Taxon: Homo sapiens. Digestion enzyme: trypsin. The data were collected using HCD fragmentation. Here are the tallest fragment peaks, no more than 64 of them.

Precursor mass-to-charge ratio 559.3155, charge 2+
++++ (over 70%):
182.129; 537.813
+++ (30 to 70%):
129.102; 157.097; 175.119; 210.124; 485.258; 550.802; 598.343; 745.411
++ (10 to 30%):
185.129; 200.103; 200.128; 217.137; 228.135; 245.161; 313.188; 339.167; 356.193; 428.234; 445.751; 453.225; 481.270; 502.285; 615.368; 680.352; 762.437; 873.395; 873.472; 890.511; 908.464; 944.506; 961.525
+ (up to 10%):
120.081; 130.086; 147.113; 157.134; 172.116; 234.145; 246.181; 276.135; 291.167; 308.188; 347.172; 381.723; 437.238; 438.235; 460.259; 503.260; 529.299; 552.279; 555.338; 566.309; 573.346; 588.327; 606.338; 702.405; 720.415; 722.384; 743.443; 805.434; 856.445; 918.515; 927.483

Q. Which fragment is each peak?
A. 175.119 [y1], 502.285 [y4], 615.368 [y5], 308.188 [y5 2+], 762.437 [y6], 381.723 [y6 2+], 445.751 [y7 2+], 961.525 [y8], 481.270 [y8 2+], 157.097 [b1], 228.135 [b2], 356.193 [b3], 503.260 [b4], 428.234 [y3-NH3], 745.411 [y6-NH3], 873.472 [y7-NH3], 437.238 [y7-NH3 2+], 944.506 [y8-NH3], 210.124 [b2-H2O], 339.167 [b3-NH3], 129.102 [a1], 550.802 [prec-NH3 2+], 200.103 [int(AQ)], 276.135 [int(QF)], 347.172 [int(AQF)], 460.259 [int(AQFI)], 120.081 [immonium F]

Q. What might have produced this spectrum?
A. (carb)-LAQFIGNRR
Probability correct: 0.99
Close rivals: none in contention

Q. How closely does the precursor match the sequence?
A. The calculated m/z is 559.3149, so the error is +1.1 ppm.

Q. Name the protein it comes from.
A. Nucleolar protein 56 (NOP56, O00567), residues 213 to 221.